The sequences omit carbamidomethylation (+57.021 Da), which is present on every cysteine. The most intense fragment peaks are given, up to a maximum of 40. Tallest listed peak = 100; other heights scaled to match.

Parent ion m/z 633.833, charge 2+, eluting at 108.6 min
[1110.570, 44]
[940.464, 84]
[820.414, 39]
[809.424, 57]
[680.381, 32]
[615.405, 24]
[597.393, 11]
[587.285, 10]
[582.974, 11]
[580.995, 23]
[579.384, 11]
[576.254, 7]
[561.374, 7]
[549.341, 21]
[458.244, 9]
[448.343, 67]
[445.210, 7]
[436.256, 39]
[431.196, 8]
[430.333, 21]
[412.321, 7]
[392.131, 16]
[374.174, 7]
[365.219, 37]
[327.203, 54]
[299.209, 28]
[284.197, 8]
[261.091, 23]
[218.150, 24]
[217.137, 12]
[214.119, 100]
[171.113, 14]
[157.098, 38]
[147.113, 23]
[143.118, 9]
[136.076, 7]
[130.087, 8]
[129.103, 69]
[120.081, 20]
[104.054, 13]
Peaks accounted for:
M immonium	104.054
F immonium	120.081
a1	129.103
y1-NH3	130.087
int(GL-CO)	143.118
y1	147.113
b1	157.098
int(GL)	171.113
b2	214.119
y2	218.150
int(ME)	261.091
a3	299.209
b3	327.203
y3	365.219
int(LME)	374.174
int(MEM)	392.131
int(GLME)	431.196
y4	436.256
int(EMIA)	445.210
b4	458.244
y5	549.341
b5	587.285
y6	680.381
y7	809.424
y8	940.464
y10	1110.570
Candidates:
1. (carb)-LGLMEMIAFAK (0.99)
Cleavages seen: 10 of 10 | Source protein: Glycerol-3-phosphate dehydrogenase [NAD(+)], cytoplasmic (GPD1, P21695) | Neutral mass: 1265.651 Da | Residues the ladder does not order: none

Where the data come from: Organism: Homo sapiens. Sample details: material: kidney tissue; method: LC-MS/MS, Q Exactive HF. Digested with trypsin. Fragmentation mode: HCD.